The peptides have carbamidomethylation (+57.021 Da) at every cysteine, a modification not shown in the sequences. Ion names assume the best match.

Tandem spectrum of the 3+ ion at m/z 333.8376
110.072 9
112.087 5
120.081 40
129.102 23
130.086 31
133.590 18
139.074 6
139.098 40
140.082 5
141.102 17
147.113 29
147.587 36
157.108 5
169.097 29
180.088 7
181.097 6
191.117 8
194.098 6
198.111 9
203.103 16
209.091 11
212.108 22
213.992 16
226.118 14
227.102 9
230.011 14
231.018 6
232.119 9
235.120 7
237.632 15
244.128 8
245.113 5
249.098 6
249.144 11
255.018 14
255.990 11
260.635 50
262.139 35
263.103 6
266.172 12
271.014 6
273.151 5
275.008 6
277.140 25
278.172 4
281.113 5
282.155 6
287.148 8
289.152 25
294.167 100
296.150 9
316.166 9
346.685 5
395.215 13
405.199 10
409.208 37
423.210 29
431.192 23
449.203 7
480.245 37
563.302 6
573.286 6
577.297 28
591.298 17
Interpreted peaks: {"y1 +K": 147.113, "y2 +D": 262.139, "y3 +F": 409.208, "y4 +A": 480.245, "y5 +P": 577.297, "y5^2": 289.152, "b2 +RH": 294.167, "b2^2": 147.587, "b3 +E": 423.210, "b3^2": 212.108, "b4^2 +P": 260.635, "b5 +A": 591.298, "b5^2": 296.150, "y1-18": 129.102, "y1-17": 130.086, "y2-18": 244.128, "y2-17": 245.113, "b2-17": 277.140, "b2-17^2": 139.074, "b3-18": 405.199, "b3-18^2": 203.103, "b5-18": 573.286, "b5-18^2": 287.148, "a2": 266.172, "a3": 395.215, "a5": 563.302, "int(PA-28)": 141.102, "int(PA)": 169.097, "int(EP-18)": 209.091, "int(EP)": 227.102, "int(FD)": 263.103, "int(PAF)": 316.166, "int(PAFD)": 431.192, "Imm-H": 110.072, "Imm-R-17": 112.087, "Imm-F": 120.081}
Candidates, best first:
* RHEPAFDK (firm, 99%)
Modifications: none
Calculated mass: 998.4934 Da
Share of listed intensity explained: 74%
From protein: Glycine N-methyltransferase (GNMT, Q14749)
Protein's organism: Homo sapiens
Measured neutral mass: 998.491 Da

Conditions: Source organism: Homo sapiens. Proteins were proteolysed with trypsin. Tandem mass spectra were obtained by HCD.